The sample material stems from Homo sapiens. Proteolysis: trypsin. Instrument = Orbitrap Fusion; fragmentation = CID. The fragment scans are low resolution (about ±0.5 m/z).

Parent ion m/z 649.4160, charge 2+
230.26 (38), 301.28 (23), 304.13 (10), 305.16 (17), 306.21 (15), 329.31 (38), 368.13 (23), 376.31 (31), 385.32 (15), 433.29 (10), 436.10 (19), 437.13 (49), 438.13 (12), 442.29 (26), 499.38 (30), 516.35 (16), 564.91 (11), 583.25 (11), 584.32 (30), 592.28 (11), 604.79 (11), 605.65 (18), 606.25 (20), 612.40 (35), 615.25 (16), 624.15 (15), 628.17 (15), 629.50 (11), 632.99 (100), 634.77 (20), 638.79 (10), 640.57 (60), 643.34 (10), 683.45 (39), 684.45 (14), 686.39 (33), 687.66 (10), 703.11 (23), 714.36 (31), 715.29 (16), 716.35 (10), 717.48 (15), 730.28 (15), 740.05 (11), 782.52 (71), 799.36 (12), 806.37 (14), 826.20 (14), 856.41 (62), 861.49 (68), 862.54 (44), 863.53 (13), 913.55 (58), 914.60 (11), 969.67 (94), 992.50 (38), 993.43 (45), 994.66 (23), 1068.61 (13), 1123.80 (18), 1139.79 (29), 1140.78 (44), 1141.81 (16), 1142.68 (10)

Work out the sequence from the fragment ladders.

The precursor ion at m/z 649.4160 carries charge 2+, so its neutral mass is 1296.817 Da.

From a start of water plus a proton (19.018), the y ions read from the C-terminal end:
y 385.32: +366.30 = an unassigned stretch
y 516.35: +131.03 = M
y 615.25: +98.90 = V
y 686.39: +71.14 = A
y 799.36: +112.97 = L/I
y 856.41: +57.05 = G
y 969.67: +113.26 = L/I
End of the y ladder to MH+: 328.15 = V with the terminal +229.16

The b-ion series, read from the N-terminus, with a start of 1.007 (one proton):
b1 329.31: +328.30 = V with the terminal +229.16
b2 442.29: +112.98 = L/I
b3 499.38: +57.09 = G
b4 612.40: +113.02 = L/I
b5 683.45: +71.05 = A
b6 782.52: +99.07 = V
b7 913.55: +131.03 = M
b9 1123.80: +210.25 = maybe L/I + P; order not shown
From the end of the b ladder to the whole peptide (MH+, less water): 156.01 = R

The steps fix (+229.16)-VLGLAVM{210.25}R, where a mass stands for residues that they leave open. Leu and Ile weigh the same, so both are written L.

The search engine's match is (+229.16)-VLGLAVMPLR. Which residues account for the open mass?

210.25 = PL (calculated 210.137)
Calculated mass 1296.815 Da; observed 1296.817 Da.

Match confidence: very high
Annotation:
385.32 y3 +PLR
516.35 y4 +M
615.25 y5 +V
686.39 y6 +A
799.36 y7 +L
856.41 y8 +G
969.67 y9 +L
329.31 b1 +(+229.16)-V
442.29 b2 +L
499.38 b3 +G
612.40 b4 +L
683.45 b5 +A
782.52 b6 +V
913.55 b7 +M
1123.80 b9 +PL
301.28 a1
640.57 parent-H2O 2+
684.45 b5 iso1
914.60 b7 iso1